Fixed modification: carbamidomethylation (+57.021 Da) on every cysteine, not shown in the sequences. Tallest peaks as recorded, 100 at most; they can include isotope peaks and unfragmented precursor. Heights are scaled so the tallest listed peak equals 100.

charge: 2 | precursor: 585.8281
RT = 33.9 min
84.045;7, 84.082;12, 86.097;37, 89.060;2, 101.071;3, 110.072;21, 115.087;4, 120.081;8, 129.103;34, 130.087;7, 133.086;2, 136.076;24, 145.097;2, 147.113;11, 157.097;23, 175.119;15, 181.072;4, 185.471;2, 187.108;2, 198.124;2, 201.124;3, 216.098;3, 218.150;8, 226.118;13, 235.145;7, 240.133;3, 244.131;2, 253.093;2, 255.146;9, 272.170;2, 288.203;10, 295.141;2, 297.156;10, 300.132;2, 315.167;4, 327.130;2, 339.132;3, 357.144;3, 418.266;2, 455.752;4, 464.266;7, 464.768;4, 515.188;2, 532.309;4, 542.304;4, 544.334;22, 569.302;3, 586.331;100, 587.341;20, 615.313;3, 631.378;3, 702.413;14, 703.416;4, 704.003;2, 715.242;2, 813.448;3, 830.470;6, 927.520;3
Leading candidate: [+43.0058]-LSPQAVNSIAK
Assignment confidence: secure
Modified residues: carbamylation on the N-terminus; Chemical formula: C50H87N15O17; Precursor error: +1.0 ppm; Intensity explained: 44%; Backbone bonds with an ion: 9 of 10; Protein match: Sorcin (SRI, P30626); Position in protein: 136-146; Measured neutral mass: 1169.642 Da; Residues whose order the peaks leave open: S8-I9
Matched peaks:
ion	m/z
y1	147.113
y2	218.150
y4	418.266
y5	532.309
y6	631.378
y7	702.413
y8	830.470
y9	927.520
y9^2	464.266
b1	157.097
b2	244.131
y1-NH3	130.087
y2-NH3	201.124
y8-NH3	813.448
y9-NH3^2	455.752
b2-H2O	226.118
a1	129.103
internal PQA	297.156
internal NSI	315.167
imm. Q-NH3	84.045
imm. K-NH3	84.082
imm. L/I	86.097
imm. Q	101.071
y9^2 M+1	464.768
y7 M+1	703.416

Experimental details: Species: Homo sapiens. The proteins underwent trypsin digestion. Note that fragmentation was by HCD.